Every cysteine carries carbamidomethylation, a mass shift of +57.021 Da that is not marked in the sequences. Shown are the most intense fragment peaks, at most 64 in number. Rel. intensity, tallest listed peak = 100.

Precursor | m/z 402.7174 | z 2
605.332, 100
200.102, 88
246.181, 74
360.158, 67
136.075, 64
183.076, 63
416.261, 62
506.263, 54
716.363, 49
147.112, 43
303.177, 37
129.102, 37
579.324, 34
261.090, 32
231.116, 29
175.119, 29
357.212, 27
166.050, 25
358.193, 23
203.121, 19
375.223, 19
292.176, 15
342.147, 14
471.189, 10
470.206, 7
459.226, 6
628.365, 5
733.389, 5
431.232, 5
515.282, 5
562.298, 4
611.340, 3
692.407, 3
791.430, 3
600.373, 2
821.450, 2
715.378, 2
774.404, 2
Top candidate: AQVMEVK
Certainty: confident, 99%
Theoretical neutral mass: 803.4211 Da
Error: -1.1 ppm
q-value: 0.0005
Source protein: Eukaryotic translation initiation factor 5B (EIF5B, O60841)
Location: 858-864
Organism: Homo sapiens
Measured neutral mass: 803.420 Da
Peak annotations:
129.102: y(1)-H2O
147.112: y(1)
183.076: b(2)-NH3
200.102: b(2)
203.121: int(VM-CO)
231.116: int(VM)
246.181: y(2)
261.090: int(ME)
342.147: int(VME-H2O)
357.212: y(3)-H2O
358.193: y(3)-NH3
360.158: int(VME)
375.223: y(3)
459.226: int(VMEV)
506.263: y(4)
605.332: y(5)
715.378: y(6)-H2O
716.363: y(6)-NH3
733.389: y(6)

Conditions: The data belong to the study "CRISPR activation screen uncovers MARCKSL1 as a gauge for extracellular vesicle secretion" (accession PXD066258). Biological source: Homo sapiens. The proteins underwent trypsin digestion. The spectra were recorded with HCD fragmentation.